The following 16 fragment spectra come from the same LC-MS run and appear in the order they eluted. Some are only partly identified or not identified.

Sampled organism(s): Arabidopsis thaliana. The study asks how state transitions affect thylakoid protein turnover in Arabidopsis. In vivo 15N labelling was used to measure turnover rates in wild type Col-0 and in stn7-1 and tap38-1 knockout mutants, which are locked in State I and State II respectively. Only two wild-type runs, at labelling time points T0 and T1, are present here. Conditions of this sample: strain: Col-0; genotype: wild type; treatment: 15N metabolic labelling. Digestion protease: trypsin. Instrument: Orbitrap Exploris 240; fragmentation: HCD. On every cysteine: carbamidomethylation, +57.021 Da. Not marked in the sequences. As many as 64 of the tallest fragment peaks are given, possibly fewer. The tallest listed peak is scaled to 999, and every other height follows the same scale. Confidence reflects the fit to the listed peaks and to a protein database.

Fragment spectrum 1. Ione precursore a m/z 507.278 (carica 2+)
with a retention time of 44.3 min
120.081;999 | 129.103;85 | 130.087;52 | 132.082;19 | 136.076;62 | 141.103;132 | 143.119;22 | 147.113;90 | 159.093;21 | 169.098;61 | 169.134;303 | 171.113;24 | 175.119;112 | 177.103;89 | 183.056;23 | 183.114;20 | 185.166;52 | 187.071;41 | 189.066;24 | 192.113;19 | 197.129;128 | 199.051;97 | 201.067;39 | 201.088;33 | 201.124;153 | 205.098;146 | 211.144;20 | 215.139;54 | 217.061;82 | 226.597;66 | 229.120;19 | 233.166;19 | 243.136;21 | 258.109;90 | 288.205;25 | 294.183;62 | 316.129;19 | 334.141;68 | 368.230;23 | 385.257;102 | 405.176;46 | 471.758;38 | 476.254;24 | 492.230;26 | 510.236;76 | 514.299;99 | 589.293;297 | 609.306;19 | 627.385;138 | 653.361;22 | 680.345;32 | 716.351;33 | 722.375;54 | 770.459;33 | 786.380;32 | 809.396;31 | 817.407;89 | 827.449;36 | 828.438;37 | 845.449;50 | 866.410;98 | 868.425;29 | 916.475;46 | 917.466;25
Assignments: 175.119 (y1); 288.205 (y2); 385.257 (y3); 514.299 (y4); 627.385 (y5); 845.449 (y6); 471.758 (y7²⁺); 169.098 (b2); 368.230 (y3-NH3); 827.449 (y6-H2O); 141.103 (a2); 159.093 (imm W)
ID: APW[+31.9898]LEPLR (confidence 0.90)

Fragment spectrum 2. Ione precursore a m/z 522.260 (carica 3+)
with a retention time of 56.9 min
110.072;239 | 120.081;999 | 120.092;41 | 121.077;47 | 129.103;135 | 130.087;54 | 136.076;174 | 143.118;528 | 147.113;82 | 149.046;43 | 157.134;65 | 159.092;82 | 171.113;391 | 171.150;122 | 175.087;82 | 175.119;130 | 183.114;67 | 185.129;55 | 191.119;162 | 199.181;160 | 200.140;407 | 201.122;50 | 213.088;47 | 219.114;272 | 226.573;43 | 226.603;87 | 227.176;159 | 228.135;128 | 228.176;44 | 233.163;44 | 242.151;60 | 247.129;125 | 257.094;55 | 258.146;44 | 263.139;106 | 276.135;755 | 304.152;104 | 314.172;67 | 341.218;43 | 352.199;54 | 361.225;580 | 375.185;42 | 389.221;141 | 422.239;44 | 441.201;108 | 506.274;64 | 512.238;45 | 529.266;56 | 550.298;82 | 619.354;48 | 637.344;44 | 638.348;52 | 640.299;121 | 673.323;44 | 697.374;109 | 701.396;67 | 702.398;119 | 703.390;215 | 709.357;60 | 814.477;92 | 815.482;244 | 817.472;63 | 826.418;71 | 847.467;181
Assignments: 147.113 (y1); 422.239 (y3); 550.298 (y5); 697.374 (y6); 826.418 (y7); 213.088 (b2); 441.201 (b4); 512.238 (b5); 640.299 (b6); 129.103 (y1-H2O); 130.087 (y1-NH3); 258.146 (y2-NH3); 120.081 (imm F)
ID: PDLDAQVEFGAFQK (confidence 0.98)

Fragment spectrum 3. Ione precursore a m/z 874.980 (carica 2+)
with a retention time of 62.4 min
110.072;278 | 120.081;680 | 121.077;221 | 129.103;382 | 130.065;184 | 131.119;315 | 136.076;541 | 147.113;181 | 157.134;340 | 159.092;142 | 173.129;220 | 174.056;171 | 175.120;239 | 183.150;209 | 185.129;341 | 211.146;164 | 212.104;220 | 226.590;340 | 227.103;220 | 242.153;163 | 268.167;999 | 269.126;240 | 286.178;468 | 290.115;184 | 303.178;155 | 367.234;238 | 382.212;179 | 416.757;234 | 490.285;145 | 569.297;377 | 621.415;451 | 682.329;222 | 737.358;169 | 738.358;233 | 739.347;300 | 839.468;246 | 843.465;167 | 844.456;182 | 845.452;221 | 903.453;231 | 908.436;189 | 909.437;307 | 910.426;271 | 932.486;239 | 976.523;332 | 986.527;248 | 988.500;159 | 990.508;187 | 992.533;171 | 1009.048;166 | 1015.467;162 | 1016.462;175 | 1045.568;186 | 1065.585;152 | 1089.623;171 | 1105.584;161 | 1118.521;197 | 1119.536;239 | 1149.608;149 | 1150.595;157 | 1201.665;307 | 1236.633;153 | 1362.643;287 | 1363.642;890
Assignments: 175.120 (y1); 490.285 (y4); 976.523 (y10); 1089.623 (y11); 1236.633 (y12); 988.500 (b10); 269.126 (b3-H2O); 382.212 (b4-H2O); 120.081 (imm F)
ID: NATIIM[+15.9949]LGTGTGIAPFR (confidence 0.55)

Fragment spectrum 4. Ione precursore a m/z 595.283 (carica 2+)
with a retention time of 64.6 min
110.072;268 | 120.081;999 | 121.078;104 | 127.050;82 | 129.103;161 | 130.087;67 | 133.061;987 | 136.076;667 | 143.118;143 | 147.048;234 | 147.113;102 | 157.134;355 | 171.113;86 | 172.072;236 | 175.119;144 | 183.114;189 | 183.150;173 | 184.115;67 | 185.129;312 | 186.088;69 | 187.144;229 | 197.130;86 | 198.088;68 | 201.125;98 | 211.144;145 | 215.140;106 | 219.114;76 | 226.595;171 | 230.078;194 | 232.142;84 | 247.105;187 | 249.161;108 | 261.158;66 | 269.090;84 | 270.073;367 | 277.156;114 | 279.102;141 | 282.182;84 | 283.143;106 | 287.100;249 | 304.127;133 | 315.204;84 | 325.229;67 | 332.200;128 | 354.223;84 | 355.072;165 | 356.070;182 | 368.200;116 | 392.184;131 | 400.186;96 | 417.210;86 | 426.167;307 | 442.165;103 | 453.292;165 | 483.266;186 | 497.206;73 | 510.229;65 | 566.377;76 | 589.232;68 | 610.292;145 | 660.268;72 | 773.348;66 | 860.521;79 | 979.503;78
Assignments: 133.061 (y1); 247.105 (y2); 304.127 (y3); 417.210 (y4); 185.129 (b2); 332.200 (b3); 610.292 (b5); 773.348 (b6); 230.078 (y2-NH3); 287.100 (y3-NH3); 400.186 (y4-NH3); 157.134 (a2); 143.118 (IG-CO internal); 171.113 (IG internal); 172.072 (GN internal); 219.114 (AF internal); 249.161 (YI-CO internal); 277.156 (YI internal); 392.184 (DYI internal); 426.167 (FYD internal); 442.165 (YDY internal); 497.206 (AFYD internal); 589.232 (FYDY internal); 120.081 (imm F); 136.076 (imm Y)
ID: LAFYDYIGNN (confidence 0.99)

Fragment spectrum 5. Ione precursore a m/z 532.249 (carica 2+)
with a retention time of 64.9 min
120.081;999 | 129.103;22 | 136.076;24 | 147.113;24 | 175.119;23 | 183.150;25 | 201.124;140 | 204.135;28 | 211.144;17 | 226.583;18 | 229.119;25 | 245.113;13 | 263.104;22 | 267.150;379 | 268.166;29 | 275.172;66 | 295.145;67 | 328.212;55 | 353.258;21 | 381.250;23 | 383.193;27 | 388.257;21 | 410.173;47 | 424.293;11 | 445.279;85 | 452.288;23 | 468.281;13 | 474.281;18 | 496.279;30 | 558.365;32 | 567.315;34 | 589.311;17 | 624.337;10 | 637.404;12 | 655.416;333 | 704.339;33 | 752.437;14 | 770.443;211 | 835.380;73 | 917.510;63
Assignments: 175.119 (y1); 474.281 (y3); 589.311 (y4); 704.339 (y5); 835.380 (y6); 229.119 (b2); 201.124 (a2)
ID: DIMDDWLR (confidence 0.85)

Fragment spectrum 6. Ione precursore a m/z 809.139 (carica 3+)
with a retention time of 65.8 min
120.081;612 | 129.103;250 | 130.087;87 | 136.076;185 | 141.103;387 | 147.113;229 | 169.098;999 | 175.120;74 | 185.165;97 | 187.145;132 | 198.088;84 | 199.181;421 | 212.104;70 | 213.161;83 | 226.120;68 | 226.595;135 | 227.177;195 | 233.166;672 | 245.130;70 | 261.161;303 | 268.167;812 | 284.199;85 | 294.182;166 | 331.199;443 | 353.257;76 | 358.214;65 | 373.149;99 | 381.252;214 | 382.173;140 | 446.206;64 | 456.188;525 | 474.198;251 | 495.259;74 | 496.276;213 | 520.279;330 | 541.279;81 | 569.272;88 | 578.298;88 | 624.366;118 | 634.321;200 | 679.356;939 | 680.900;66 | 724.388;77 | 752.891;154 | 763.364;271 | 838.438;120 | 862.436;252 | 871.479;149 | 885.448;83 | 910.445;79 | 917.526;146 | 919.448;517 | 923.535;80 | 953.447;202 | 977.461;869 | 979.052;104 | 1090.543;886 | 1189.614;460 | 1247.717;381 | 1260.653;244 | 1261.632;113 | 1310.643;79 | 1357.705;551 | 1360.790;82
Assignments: 147.113 (y1); 331.199 (y3); 923.535 (y8); 1247.717 (y11); 624.366 (y11²⁺); 1360.790 (y12); 680.900 (y12²⁺); 871.479 (y17²⁺); 227.177 (b2); 284.199 (b3); 129.103 (y1-H2O); 130.087 (y1-NH3); 199.181 (a2)
ID: LLGSVTIAN[-17.0265]GGVLPNIHQTLLPSK (confidence 0.35)

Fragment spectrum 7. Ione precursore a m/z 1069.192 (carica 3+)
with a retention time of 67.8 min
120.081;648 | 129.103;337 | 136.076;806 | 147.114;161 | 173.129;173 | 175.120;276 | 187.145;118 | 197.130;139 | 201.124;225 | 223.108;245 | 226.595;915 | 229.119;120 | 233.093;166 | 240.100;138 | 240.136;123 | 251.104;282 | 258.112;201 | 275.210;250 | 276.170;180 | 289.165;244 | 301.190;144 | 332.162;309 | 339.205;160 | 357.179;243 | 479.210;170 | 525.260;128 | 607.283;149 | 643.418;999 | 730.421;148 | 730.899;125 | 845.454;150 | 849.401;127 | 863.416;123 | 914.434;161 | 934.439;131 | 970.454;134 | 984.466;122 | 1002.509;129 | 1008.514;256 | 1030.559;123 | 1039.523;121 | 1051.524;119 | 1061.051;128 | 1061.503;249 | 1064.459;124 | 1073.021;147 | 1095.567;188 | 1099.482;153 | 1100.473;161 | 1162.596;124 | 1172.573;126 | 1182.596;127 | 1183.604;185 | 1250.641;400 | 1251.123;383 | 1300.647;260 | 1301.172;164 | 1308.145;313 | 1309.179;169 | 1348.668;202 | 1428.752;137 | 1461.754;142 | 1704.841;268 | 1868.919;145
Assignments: 147.114 (y1); 275.210 (y2); 643.418 (y6); 1095.567 (y10); 1348.668 (y13); 1461.754 (y14); 1704.841 (y17); 934.439 (y18²⁺); 1172.573 (y22²⁺); 251.104 (b2); 479.210 (b4); 607.283 (b5); 129.103 (y1-H2O); 233.093 (b2-H2O); 332.162 (b3-H2O); 223.108 (a2); 357.179 (VEQ internal); 120.081 (imm F); 136.076 (imm Y)
ID: YSVEQVGVTVEFYGGELN[-17.0265]GVSYSDPATVKK (confidence 0.40)

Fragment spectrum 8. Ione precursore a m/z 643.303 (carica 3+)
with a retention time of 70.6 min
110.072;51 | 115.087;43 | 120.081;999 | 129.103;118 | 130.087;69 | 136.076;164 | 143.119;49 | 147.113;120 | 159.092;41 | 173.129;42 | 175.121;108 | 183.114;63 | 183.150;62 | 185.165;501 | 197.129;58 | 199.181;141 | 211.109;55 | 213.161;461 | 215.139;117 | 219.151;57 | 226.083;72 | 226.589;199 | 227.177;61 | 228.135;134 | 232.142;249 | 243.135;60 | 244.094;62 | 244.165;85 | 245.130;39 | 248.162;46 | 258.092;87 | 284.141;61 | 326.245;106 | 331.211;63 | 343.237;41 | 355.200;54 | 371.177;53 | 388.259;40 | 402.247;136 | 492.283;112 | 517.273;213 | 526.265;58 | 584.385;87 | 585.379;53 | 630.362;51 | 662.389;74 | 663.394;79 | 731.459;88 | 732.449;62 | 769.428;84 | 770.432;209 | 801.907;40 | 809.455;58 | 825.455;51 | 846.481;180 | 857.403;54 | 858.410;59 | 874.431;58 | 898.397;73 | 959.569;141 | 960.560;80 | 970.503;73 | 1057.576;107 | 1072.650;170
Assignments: 175.121 (y1); 232.142 (y2); 331.211 (y3); 402.247 (y4); 517.273 (y5); 630.362 (y6); 898.397 (y8); 244.094 (b2); 226.083 (b2-H2O); 228.135 (AVG internal); 371.177 (PCI internal); 120.081 (imm F)
ID: ENAPCIVFVDEIDAVGR + an aluminium ion in place of three protons (+23.958 Da) (site open) (confidence 0.90)

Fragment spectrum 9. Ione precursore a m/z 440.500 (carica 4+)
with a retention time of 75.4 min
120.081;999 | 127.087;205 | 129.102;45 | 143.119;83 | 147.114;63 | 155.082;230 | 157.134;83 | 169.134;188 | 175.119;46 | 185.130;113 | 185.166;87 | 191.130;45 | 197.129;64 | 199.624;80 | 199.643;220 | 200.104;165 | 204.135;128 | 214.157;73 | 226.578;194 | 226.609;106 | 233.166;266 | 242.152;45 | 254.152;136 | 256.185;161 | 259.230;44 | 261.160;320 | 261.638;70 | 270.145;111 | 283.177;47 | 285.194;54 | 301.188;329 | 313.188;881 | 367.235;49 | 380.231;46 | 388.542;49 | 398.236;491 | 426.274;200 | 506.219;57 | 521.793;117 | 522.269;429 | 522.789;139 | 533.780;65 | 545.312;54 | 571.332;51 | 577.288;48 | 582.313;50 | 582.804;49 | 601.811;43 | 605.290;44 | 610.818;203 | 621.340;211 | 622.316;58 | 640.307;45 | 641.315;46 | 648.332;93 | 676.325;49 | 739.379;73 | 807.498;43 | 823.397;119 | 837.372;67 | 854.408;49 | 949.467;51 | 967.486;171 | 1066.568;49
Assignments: no ion series assigned
ID: no peptide assigned

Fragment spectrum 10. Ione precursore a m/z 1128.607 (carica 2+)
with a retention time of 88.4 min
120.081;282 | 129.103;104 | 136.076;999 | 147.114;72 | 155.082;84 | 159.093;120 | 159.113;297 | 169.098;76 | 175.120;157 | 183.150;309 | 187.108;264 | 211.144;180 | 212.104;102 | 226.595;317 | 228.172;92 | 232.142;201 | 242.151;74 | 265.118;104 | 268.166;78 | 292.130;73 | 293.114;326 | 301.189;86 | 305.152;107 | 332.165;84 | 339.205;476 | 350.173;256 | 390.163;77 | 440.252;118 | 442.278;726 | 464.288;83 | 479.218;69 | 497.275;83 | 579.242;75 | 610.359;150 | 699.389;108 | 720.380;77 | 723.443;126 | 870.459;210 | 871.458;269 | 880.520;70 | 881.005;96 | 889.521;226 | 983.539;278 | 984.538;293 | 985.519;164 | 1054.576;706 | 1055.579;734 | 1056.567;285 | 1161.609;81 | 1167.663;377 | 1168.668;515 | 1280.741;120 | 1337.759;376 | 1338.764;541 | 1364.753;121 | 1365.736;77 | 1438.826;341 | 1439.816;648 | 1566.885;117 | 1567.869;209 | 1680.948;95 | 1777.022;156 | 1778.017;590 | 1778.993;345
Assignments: no ion series assigned
ID: no peptide assigned

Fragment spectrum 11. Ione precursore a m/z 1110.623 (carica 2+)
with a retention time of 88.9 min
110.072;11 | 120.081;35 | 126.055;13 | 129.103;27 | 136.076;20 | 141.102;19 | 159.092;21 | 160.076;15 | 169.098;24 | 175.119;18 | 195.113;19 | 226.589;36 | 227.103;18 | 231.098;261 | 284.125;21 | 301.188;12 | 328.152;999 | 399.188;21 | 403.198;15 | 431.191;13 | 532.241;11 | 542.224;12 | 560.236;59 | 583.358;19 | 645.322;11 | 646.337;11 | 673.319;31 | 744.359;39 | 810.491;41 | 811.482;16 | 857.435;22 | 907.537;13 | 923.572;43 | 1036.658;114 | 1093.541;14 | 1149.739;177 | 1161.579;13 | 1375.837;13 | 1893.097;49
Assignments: 231.098 (y2); 328.152 (y3); 399.188 (y4); 583.358 (b6); 810.491 (b9); 923.572 (b10); 1036.658 (b11); 1149.739 (b12); 1375.837 (b14); 1893.097 (b19); 169.098 (b2-NH3); 195.113 (PP internal); 227.103 (PE internal); 284.125 (PEG internal); 431.191 (PEGF internal); 560.236 (PEGFE internal); 673.319 (PEGFEL internal); 120.081 (imm F)
ID: KGALNVGAVLILPEGFELAPPD (confidence 0.90)

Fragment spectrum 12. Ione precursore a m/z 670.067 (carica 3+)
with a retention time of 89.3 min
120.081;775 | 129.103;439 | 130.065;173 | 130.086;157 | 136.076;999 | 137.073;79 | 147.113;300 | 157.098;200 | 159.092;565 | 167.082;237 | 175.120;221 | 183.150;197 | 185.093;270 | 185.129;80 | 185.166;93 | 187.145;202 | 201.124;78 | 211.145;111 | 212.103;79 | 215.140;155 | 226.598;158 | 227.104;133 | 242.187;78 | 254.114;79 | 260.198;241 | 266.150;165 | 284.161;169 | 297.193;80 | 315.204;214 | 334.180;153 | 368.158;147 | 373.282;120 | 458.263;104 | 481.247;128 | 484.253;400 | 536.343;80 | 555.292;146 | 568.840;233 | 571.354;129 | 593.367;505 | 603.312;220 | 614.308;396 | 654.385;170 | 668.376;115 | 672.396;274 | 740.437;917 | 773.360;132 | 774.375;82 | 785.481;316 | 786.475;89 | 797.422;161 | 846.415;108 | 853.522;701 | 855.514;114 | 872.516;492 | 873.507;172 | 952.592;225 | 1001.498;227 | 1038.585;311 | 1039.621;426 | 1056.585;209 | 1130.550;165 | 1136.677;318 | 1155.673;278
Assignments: 147.113 (y1); 260.198 (y2); 373.282 (y3); 187.145 (y3²⁺); 536.343 (y4); 593.367 (y5); 740.437 (y6); 853.522 (y7); 952.592 (y8); 1039.621 (y9); 1136.677 (y10); 568.840 (y10²⁺); 242.187 (b2); 458.263 (b4); 672.396 (b6); 785.481 (b7); 872.516 (b8); 1155.673 (b11); 129.103 (y1-H2O); 130.086 (y1-NH3); 654.385 (b6-H2O); 1038.585 (b10-H2O); 157.098 (SP-CO internal); 167.082 (SP-H2O internal); 185.093 (SP internal); 201.124 (LS internal); 215.140 (IT internal); 266.150 (PSV-H2O internal); 284.161 (PSV internal); 334.180 (GYL internal); 481.247 (IFGY internal); 120.081 (imm F); 136.076 (imm Y)
ID: KITN[+0.9840]LTLSPSVIFGYLLK (confidence 0.95)

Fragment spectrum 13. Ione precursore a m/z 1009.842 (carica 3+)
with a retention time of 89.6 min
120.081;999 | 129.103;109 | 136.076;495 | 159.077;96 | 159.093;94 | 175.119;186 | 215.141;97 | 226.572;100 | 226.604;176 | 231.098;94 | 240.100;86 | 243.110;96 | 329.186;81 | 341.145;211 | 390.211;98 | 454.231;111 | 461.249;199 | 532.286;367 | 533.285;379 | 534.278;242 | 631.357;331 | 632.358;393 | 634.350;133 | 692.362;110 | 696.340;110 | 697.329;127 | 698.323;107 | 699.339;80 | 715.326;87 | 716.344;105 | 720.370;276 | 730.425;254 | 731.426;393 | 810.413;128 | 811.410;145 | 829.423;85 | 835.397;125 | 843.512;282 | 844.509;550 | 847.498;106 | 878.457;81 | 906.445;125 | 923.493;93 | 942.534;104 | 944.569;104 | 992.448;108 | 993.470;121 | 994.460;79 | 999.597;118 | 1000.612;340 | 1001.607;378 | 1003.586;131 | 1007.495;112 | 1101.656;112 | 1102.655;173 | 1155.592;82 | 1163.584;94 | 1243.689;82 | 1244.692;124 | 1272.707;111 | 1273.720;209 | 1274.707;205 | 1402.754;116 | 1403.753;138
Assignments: 175.119 (y1); 390.211 (y3); 461.249 (y4); 631.357 (y6); 730.425 (y7); 843.512 (y8); 1274.707 (y13); 715.326 (b6); 240.100 (b2-H2O); 341.145 (b3-H2O); 454.231 (b4-H2O); 697.329 (b6-H2O); 810.413 (b7-H2O); 923.493 (b8-H2O); 120.081 (imm F); 632.358 (y6 13C); 731.426 (y7 13C); 811.410 (b7-H2O 13C); 844.509 (y8 13C)
ID: EQTLN[+0.9840]QLLTEM[+15.9949]DGFDSSSAVIVLGATNR picked at isotope +1 (confidence 0.40); or EQTLNQLLTEM[+15.9949]DGFDSSSAVIVLGATNR picked at isotope +2 (confidence 0.35); or EQTLNQ[+0.9840]LLTEM[+15.9949]DGFDSSSAVIVLGATNR picked at isotope +1 (confidence 0.10)

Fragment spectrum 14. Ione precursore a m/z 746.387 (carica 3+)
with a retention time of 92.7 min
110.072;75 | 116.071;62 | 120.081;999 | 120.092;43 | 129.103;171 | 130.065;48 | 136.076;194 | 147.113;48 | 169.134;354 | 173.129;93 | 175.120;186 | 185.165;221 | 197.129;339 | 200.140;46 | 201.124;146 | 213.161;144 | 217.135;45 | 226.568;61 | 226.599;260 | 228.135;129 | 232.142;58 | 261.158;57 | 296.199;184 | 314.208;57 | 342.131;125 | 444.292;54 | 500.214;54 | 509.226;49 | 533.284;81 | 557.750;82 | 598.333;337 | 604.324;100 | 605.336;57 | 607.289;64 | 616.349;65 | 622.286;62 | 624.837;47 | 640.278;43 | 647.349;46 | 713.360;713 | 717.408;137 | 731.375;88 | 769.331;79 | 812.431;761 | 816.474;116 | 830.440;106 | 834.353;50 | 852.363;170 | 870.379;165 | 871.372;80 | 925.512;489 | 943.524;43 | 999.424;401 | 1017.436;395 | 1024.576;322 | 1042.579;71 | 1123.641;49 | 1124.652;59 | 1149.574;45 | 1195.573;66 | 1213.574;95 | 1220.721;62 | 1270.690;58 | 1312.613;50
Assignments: no ion series assigned
ID: unknown

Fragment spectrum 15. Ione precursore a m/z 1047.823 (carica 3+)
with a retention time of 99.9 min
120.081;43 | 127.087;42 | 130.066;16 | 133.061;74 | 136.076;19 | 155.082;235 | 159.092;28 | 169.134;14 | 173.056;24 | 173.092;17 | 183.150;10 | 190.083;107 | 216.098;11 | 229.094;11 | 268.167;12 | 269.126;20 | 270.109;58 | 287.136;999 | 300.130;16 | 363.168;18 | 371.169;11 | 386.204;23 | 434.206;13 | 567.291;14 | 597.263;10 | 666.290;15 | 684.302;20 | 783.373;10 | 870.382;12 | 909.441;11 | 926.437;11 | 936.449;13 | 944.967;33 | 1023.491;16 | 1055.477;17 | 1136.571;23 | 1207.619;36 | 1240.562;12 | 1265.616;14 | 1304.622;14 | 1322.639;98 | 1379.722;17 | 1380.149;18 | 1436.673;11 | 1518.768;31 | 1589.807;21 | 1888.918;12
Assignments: 155.082 (b2); 268.167 (b3); 1589.807 (b13); 127.087 (a2); 136.076 (imm Y)
ID: GPIILEMDTYRYHGHSMSDPGSTYRTR picked at isotope +1 (confidence 0.40)

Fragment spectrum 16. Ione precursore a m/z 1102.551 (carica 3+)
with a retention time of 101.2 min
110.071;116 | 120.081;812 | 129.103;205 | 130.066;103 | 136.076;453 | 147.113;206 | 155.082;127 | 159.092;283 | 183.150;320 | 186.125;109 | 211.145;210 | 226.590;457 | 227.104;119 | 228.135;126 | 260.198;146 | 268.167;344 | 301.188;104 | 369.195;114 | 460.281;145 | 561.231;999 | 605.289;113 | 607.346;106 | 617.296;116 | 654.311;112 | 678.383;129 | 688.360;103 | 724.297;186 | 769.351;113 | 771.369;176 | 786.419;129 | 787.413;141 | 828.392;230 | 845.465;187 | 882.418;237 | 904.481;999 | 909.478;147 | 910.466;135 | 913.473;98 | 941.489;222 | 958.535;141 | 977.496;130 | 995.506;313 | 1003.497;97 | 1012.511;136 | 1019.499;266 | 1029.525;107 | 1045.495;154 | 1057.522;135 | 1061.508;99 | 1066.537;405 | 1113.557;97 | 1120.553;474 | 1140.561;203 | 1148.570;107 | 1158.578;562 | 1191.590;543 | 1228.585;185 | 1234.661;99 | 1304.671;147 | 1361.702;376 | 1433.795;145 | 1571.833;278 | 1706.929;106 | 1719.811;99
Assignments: 147.113 (y1); 260.198 (y2); 460.281 (y4); 607.346 (y5); 678.383 (y6); 904.481 (y8); 1019.499 (y9); 1120.553 (y10); 1191.590 (y11); 1304.671 (y12); 1361.702 (y13); 1571.833 (y15); 786.419 (y15²⁺); 1066.537 (y21²⁺); 155.082 (b2); 268.167 (b3); 129.103 (y1-H2O); 1057.522 (y21-H2O²⁺); 183.150 (PL-CO internal); 211.145 (PL internal); 227.104 (PE internal); 561.231 (PGGSFD internal); 120.081 (imm F); 136.076 (imm Y)
ID: GPLGESEDLLYPGGSFDPLGLATDPEAFAELK (confidence 0.90)